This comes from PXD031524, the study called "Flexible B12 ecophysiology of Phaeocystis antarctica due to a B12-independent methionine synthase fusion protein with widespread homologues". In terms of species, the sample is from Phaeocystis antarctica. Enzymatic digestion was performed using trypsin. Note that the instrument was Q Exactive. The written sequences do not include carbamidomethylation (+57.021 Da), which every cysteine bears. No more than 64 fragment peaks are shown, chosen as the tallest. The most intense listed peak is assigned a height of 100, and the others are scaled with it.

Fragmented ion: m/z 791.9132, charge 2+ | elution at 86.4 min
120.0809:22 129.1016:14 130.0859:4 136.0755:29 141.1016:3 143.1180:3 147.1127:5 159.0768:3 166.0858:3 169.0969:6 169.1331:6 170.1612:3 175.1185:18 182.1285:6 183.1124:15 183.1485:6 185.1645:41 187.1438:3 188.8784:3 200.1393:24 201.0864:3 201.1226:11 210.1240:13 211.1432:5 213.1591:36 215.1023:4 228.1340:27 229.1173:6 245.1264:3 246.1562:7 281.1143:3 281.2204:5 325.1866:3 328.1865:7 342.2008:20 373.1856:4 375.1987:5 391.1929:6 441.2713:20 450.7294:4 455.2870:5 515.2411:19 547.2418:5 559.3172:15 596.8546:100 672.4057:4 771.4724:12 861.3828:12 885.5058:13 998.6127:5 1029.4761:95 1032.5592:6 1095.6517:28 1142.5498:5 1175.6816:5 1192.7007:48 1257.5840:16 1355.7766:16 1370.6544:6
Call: VLLDLPAWQGDEAR [0.99]
Molecular formula: C71H111N19O22 | Precursor error: -2.1 ppm | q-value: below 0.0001 | Organism: Phaeocystis antarctica | Neutral mass: 1581.812 Da | Order taken from the database: V1-L2, P6-A7, W8-Q9, G10-D11
Fragment annotation: 175.12: y1, 246.16: y2, 375.20: y3, 547.24: y5, 861.38: y7, 1029.48: y9, 515.24: y9^2, 1142.55: y10, 1257.58: y11, 1370.65: y12, 213.16: b2, 441.27: b4, 185.16: a2, 342.20: internal LLD, 455.29: internal LLDL
Likely co-fragmented peptide: QVYPPINVLPSLSR, 2+, precursor 791.95. Ions: 228.13: b2, 559.32: y5, 672.41: y6, 771.47: y7, 1095.65: y10, 1192.70: y11